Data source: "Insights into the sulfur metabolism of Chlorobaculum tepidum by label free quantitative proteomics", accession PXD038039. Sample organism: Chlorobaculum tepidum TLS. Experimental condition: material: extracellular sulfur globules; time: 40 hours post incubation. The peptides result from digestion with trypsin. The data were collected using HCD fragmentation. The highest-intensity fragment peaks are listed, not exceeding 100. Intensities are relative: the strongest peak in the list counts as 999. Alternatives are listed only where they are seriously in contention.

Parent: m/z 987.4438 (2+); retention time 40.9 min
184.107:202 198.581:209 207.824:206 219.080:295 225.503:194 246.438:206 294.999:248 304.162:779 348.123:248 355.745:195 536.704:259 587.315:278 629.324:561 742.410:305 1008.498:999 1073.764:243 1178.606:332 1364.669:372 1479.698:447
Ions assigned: nothing assigned
Leading candidate: not identified